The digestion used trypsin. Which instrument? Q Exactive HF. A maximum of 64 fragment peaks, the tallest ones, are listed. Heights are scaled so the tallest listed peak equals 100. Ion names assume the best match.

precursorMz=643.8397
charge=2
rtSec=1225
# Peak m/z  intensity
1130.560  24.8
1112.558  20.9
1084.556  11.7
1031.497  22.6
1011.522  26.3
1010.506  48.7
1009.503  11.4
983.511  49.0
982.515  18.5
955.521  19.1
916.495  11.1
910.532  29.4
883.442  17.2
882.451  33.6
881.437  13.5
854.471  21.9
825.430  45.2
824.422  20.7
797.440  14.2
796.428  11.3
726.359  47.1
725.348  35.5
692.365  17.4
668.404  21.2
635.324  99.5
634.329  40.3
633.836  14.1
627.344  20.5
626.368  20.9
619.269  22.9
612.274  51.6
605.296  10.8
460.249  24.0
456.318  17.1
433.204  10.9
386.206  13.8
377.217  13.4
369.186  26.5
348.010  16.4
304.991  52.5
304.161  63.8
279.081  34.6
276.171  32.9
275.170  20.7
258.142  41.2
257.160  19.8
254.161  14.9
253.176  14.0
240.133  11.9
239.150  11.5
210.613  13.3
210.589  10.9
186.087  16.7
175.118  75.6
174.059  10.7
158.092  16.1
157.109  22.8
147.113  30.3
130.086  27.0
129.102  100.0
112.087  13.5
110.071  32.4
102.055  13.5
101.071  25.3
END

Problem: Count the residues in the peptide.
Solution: 11 residues in total.

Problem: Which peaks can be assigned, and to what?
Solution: 175.118: y1; 304.161: y2; 433.204: y3; 619.269: y5; 1031.497: y9; 1130.560: y10; 668.404: b6; 854.471: b8; 983.511: b9; 1112.558: b10; 157.109: y1-H2O; 158.092: y1-NH3; 239.150: b2-NH3; 955.521: a9; 1084.556: a10; 635.324: prec-NH3 2+; 102.055: imm E; 112.087: imm R-NH3

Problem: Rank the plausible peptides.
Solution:
1. RVVLAEGEEER 0.99
Probable second peptide in the scan: RPDAGDIVGQQK/2 at m/z 642.34, with 147.113: y1; 254.161: b2; 275.170: y2; 369.186: b3; 460.249: y4; 612.274: b6; 824.422: b8; 1009.503: b10